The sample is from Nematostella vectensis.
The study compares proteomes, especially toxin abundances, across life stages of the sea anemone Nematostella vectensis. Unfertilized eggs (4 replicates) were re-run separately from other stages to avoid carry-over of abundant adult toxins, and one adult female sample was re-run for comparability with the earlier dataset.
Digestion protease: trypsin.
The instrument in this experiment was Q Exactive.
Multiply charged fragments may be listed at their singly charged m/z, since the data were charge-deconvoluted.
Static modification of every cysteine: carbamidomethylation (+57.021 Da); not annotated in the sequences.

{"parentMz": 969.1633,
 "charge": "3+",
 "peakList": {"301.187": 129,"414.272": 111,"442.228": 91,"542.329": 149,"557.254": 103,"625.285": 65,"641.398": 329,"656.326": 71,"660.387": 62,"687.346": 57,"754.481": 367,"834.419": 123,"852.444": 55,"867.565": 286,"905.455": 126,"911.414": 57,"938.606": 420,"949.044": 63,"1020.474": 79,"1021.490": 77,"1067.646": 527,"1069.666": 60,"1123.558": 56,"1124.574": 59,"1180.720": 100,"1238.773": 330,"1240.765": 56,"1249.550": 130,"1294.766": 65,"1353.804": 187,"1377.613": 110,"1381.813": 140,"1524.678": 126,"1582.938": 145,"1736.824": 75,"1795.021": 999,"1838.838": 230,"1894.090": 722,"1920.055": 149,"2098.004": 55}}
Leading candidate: KLGVCEFADNDQFSNLEALIVQLGPK - 99%
Modified residues: only the fixed ones
Chemical formula: C129H205N33O41S
Calculated mass: 2904.4691 Da
Bond coverage: 17 of 25
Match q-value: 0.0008
Observed mass: 2904.468 Da
Residues the ladder does not order: K1-E6, N10-D11, G24-K26
Assigned peaks: [(301.187, "y3"), (414.272, "y4"), (542.329, "y5"), (641.398, "y6"), (754.481, "y7"), (867.565, "y8"), (938.606, "y9"), (1067.646, "y10"), (1180.720, "y11"), (1294.766, "y12"), (1381.813, "y13"), (687.346, "b6"), (834.419, "b7"), (905.455, "b8"), (1020.474, "b9"), (1249.550, "b11"), (625.285, "b11²⁺"), (1377.613, "b12"), (1524.678, "b13"), (1838.838, "b16"), (911.414, "b16-NH3²⁺")]